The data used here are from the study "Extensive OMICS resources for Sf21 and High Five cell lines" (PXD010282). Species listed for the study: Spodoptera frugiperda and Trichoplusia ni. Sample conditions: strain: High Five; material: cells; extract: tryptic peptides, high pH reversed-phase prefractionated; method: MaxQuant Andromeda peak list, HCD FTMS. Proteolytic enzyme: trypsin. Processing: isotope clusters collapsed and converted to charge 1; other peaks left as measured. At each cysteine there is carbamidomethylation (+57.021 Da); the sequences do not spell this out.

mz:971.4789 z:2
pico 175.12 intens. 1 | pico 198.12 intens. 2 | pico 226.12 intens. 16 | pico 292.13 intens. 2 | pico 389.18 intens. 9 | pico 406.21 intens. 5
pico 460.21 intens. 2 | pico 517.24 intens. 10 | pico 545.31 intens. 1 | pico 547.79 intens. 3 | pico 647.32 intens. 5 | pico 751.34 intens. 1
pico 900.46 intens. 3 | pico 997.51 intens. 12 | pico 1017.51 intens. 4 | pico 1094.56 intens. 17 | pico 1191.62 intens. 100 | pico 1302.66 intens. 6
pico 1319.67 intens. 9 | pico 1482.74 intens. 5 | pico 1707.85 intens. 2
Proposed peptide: YAPQYQPPPPGVPYPDR (confident)
Modifications: none | Molecular formula: C92H128N22O25 | Intensity explained: 96% | Cleavages seen: 9 of 16 | Protein match: SAFB-like transcription modulator isoform X1 (LOC113499331, A0A7E5W4M2) | Position in protein: 717-733 | Species: Trichoplusia ni | Observed mass: 1940.943 Da
Explained peaks: 175.12 [y1+]; 647.32 [y5+]; 900.46 [y8+]; 997.51 [y9+]; 1094.56 [y10+]; 547.79 [y10++]; 1191.62 [y11+]; 1319.67 [y12+]; 1482.74 [y13+]; 1707.85 [y15+]; 460.21 [b4+]; 751.34 [b6+]; 1302.66 [y12-NH3+]; 198.12 [internal PQ-CO]; 226.12 [internal PQ]; 292.13 [internal QY]; 389.18 [internal PQY]; 517.24 [internal PQYQ]; 545.31 [internal PPPPGV]